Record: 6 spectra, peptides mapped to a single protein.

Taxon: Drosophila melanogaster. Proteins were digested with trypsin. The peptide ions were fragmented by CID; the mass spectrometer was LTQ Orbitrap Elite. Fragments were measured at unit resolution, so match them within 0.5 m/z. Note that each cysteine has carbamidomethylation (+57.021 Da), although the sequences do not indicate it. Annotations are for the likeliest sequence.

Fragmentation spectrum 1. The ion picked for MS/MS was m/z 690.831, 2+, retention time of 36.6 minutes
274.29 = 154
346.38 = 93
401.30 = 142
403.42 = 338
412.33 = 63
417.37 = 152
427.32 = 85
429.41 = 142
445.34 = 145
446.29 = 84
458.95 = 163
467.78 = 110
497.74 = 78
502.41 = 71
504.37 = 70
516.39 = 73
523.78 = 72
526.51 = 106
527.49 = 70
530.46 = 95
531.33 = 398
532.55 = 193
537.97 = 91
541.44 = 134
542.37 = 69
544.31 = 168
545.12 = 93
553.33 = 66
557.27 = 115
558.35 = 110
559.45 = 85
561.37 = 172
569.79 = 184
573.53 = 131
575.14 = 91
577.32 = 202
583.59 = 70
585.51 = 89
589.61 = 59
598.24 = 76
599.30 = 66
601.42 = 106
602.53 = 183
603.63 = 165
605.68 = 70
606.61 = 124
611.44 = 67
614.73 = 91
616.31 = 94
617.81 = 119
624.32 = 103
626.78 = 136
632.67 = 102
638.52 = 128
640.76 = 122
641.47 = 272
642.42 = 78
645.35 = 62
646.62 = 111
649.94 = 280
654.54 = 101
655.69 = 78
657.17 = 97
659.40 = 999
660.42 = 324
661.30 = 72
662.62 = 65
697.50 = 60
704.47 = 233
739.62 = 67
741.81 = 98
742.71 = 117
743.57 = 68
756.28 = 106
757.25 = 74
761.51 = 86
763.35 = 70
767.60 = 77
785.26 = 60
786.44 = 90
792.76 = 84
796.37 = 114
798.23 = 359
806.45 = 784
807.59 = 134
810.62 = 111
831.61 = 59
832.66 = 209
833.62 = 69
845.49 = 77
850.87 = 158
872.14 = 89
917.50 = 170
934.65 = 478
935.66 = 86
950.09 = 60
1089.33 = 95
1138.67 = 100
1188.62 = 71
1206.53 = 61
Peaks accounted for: y2 = 274.29, y3 = 403.42, y4 = 531.33, y5 = 602.53, y6 = 659.40, y7 = 806.45, y8 = 934.65, y9²⁺ = 541.44, y10 = 1138.67, b11 = 1206.53, y6-H2O = 641.47, y8-NH3 = 917.50, b4-H2O = 429.41, b5-H2O = 557.27, b6-H2O = 704.47, b7-H2O = 761.51, b11-H2O = 1188.62, y6 13C = 660.42, y7 13C = 807.59, y8 13C = 935.66
Assignment: ELGFQM(ox)GAQEVR 0.99

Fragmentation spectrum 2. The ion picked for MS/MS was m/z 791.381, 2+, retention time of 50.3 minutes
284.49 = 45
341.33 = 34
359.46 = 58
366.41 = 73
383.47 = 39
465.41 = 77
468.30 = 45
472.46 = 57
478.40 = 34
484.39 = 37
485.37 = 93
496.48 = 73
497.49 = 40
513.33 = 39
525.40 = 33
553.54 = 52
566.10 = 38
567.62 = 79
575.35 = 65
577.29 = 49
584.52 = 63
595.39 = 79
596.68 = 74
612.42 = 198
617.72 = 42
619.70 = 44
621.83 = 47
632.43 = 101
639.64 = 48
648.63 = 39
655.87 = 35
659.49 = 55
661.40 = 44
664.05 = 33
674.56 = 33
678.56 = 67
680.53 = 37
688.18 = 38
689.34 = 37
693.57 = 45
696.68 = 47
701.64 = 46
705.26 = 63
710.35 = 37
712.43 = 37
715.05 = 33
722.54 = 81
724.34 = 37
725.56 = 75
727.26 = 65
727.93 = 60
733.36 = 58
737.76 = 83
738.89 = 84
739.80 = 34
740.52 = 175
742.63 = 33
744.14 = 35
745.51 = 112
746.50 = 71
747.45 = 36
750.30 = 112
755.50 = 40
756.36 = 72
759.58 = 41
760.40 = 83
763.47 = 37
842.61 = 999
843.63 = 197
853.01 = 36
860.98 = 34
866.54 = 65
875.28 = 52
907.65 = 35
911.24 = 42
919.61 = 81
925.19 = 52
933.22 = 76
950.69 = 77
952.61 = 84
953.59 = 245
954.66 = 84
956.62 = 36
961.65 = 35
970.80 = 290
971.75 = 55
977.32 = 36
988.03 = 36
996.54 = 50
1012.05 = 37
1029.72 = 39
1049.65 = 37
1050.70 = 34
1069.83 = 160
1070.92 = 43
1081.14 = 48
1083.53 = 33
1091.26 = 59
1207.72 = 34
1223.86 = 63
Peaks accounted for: y3 = 359.46, y4 = 472.46, y5 = 632.43, y6 = 745.51, y7 = 842.61, y8 = 970.80, y9 = 1069.83, b4 = 513.33, b5 = 612.42, b6 = 740.52, b8 = 950.69, y3-H2O = 341.33, y8-H2O = 952.61, y8-NH3 = 953.59, b6-H2O = 722.54, a4 = 485.37, a5 = 584.52, y7 13C = 843.63, y8-NH3 13C = 954.66, y8 13C = 971.75, y9 13C = 1070.92
Assignment: FSDYVQPICLPDK 0.99

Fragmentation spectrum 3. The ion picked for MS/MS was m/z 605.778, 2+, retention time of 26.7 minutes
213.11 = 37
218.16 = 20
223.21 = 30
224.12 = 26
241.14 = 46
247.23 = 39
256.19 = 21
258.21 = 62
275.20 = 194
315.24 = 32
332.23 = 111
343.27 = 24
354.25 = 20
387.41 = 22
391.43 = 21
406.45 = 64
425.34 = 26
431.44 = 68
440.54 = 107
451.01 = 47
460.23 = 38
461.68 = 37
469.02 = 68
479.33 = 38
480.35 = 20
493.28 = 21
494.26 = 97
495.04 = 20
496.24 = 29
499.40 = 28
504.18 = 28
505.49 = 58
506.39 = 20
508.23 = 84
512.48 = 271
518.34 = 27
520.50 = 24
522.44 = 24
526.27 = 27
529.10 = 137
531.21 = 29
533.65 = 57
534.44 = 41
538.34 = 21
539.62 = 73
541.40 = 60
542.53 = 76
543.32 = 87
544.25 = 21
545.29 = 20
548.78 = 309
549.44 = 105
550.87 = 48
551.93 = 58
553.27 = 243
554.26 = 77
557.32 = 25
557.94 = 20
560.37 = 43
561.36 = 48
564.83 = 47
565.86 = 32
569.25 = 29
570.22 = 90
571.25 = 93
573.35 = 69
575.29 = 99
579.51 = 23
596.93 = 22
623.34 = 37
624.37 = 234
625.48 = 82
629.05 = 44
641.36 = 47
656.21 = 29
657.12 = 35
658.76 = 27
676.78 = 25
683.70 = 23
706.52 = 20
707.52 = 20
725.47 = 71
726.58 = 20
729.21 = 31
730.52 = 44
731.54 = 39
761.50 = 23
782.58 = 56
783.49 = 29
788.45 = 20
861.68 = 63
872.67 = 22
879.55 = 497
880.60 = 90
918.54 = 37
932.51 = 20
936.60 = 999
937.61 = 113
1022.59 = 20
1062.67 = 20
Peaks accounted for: y2 = 218.16, y4 = 406.45, y5 = 553.27, y6 = 624.37, y7 = 725.47, y8 = 782.58, y9 = 879.55, y9²⁺ = 440.54, y10 = 936.60, y11²⁺ = 548.78, b2 = 275.20, b3 = 332.23, y10-H2O = 918.54, b2-NH3 = 258.21, b3-NH3 = 315.24, b6-NH3 = 570.22, b7-NH3 = 641.36, b8-NH3 = 788.45, a2 = 247.23, y5 13C = 554.26, y6 13C = 625.48, y7 13C = 726.58, y8 13C = 783.49, y9 13C = 880.60, y10 13C = 937.61
Assignment: NCGPGTAFSTAK 0.99

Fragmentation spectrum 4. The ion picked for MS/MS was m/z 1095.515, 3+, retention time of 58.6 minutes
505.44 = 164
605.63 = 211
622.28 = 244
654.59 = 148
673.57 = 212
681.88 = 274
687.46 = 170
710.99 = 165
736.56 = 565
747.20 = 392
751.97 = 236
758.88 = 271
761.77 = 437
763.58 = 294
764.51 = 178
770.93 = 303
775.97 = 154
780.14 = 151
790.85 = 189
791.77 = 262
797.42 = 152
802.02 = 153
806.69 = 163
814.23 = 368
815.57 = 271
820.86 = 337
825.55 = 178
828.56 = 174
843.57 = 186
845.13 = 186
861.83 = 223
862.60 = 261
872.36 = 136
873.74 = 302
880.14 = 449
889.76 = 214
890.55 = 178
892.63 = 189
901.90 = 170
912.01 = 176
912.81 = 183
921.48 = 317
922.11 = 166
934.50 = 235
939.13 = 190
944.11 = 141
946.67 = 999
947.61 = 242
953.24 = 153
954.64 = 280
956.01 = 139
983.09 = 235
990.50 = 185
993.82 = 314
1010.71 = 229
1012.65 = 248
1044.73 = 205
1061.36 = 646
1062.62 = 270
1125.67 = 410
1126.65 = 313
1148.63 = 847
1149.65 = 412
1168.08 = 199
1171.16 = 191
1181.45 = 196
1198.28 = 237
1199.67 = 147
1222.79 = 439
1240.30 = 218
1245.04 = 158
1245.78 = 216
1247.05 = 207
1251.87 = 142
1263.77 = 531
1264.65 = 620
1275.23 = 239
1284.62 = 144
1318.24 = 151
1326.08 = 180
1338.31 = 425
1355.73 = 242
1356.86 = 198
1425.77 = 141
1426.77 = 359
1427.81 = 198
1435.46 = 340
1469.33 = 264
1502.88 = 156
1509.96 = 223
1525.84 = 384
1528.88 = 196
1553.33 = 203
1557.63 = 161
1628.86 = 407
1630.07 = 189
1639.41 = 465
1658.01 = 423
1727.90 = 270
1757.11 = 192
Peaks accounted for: y5 = 505.44, y9 = 889.76, y10 = 946.67, y11 = 1061.36, y12 = 1148.63, y13 = 1263.77, y14 = 1426.77, y16 = 1628.86, y17 = 1727.90, y24²⁺ = 1275.23, b7 = 736.56, b9 = 1012.65, b10 = 1125.67, b12 = 1355.73, b23²⁺ = 1247.05, y10 13C = 947.61, b10 13C = 1126.65, y12 13C = 1149.65, b12 13C = 1356.86, y14 13C = 1427.81
Assignment: GPTDHVEYLIETTTVTTYDSDGPESASSLAK 0.99

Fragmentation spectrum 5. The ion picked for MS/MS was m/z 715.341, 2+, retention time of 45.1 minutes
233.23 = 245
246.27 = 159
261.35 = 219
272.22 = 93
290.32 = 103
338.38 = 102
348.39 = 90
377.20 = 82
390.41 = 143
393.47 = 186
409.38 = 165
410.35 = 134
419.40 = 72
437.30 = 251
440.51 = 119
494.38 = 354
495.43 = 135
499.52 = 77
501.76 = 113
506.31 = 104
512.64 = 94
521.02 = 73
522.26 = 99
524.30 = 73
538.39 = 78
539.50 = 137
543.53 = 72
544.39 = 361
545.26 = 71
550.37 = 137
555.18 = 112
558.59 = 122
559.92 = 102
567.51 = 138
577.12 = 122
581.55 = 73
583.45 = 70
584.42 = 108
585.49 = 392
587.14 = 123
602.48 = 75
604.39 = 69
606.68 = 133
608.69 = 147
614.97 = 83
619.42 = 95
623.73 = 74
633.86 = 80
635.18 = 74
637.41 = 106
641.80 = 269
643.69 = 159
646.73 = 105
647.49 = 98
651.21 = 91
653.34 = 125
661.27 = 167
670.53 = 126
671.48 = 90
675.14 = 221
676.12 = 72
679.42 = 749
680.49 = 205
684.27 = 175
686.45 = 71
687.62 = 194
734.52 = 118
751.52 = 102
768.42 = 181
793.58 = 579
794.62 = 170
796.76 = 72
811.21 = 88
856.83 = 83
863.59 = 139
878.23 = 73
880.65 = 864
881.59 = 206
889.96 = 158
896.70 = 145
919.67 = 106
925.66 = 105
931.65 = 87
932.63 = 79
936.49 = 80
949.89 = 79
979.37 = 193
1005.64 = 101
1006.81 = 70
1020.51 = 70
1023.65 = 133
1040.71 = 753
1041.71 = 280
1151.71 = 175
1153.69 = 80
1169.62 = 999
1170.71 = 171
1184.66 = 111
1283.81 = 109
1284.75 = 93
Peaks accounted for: y2 = 246.27, y3 = 393.47, y4 = 494.38, y6 = 679.42, y7 = 793.58, y8 = 880.65, y9 = 1040.71, y9²⁺ = 521.02, y10 = 1169.62, y10²⁺ = 585.49, b2 = 261.35, b3 = 390.41, b4 = 550.37, b5 = 637.41, b6 = 751.52, b8 = 936.49, b10 = 1184.66, b11 = 1283.81, y5-H2O = 604.39, y8-NH3 = 863.59, y9-NH3 = 1023.65, y10-H2O = 1151.71, b5-H2O = 619.42, b6-NH3 = 734.52, b9-NH3 = 1020.51, a2 = 233.23, y4 13C = 495.43, y6 13C = 680.49, y7 13C = 794.62, y8 13C = 881.59, y9 13C = 1041.71, y10 13C = 1170.71, b11 13C = 1284.75
Assignment: FLECSNGQTFVK 0.99

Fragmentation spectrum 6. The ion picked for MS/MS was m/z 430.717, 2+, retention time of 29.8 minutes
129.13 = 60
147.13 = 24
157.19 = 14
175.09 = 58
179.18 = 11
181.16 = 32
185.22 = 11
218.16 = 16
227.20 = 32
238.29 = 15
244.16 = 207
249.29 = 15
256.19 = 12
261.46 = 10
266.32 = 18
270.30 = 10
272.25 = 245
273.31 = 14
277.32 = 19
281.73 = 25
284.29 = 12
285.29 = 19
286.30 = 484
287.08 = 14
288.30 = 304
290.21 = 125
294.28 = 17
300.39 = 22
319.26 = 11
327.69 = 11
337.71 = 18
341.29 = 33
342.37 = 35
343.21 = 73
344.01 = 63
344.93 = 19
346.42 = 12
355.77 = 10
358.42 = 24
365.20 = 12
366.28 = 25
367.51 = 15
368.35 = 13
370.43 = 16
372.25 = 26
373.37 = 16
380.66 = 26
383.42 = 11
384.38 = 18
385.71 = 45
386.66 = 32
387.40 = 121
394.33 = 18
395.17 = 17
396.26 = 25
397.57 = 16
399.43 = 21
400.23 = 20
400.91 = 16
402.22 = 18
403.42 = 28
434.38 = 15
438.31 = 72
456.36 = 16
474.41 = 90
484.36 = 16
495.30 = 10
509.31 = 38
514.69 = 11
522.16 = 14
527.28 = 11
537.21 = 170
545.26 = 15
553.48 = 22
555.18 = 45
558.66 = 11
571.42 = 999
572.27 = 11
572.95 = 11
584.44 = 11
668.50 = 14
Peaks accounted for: y1 = 175.09, y2 = 288.30, y3 = 387.40, y4 = 474.41, y5 = 571.42, y5²⁺ = 286.30, y6²⁺ = 366.28, b2 = 290.21, y5-H2O = 553.48, b2-H2O = 272.25, y5 13C = 572.27
Assignment: ECPSVLR 0.99

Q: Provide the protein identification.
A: Tequila, isoform G (teq, Q9VSU2).